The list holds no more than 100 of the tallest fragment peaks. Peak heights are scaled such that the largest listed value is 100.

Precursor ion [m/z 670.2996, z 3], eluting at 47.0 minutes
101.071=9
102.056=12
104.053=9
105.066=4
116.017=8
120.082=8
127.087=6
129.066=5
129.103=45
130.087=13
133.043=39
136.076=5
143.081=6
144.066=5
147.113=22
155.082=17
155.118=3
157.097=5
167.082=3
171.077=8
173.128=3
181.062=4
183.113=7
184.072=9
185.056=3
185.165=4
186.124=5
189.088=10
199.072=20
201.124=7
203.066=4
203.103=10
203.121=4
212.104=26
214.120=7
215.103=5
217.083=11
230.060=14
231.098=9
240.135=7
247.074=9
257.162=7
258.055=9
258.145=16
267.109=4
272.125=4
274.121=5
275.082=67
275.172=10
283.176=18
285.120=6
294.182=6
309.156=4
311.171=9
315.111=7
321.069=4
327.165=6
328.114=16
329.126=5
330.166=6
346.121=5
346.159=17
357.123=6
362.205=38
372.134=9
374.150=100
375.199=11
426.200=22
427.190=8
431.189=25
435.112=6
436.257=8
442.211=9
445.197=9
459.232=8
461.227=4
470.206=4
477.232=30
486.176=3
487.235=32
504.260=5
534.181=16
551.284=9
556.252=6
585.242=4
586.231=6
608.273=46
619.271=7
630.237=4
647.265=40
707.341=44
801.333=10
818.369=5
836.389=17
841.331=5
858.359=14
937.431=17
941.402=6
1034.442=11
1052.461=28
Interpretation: C[Carbamidomethyl]NVIC[Carbamidomethyl]PGGVDTEVMDSQK
P(correct): 99%
Other candidates: none
Mods: carbamidomethylation on C1 and carbamidomethylation on C5; Chemical formula: C80H133N23O31S3; Precursor mass error: +3.5 ppm; Bonds covered: 15 of 17; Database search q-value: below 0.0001; Neutral mass: 2007.877 Da
Interpreted peaks:
mz,ion
101.071,immonium Q
102.056,immonium E
104.053,immonium M
127.087,internal-PG-CO
129.103,y1-H2O
130.087,y1-NH3
133.043,a1
147.113,y1
155.082,internal-PG
157.097,internal-GV
185.056,internal-DS-H2O
186.124,internal-NV-CO
189.088,internal-DT-CO
199.072,internal-DT-H2O
203.066,internal-DS
203.103,internal-TE-CO
212.104,internal-PGG
214.120,internal-NV
215.103,internal-VD
217.083,internal-DT
231.098,internal-TE
247.074,internal-MD
257.162,y2-H2O
258.055,b2-NH3
258.145,y2-NH3
272.125,internal-GVD
274.121,internal-IC[Carbamidomethyl]
275.082,b2
275.172,y2
311.171,internal-PGGV
315.111,internal-C[Carbamidomethyl]PG
330.166,internal-TEV
346.159,a3
357.123,b3-NH3
362.205,y3
372.134,internal-C[Carbamidomethyl]PGG
374.150,b3
426.200,internal-PGGVD
445.197,internal-VDTE
470.206,b4-NH3
477.232,y4
487.235,b4
608.273,y5
619.271,a5
630.237,b5-NH3
647.265,b5
707.341,y6
801.333,b7
818.369,y15^2
836.389,y7
841.331,b8-NH3
858.359,b8
937.431,y8
1034.442,y9-H2O
1052.461,y9

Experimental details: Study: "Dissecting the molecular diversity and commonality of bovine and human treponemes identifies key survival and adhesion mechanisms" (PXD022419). The protease used was trypsin. What were the spectra measured on? Q Exactive.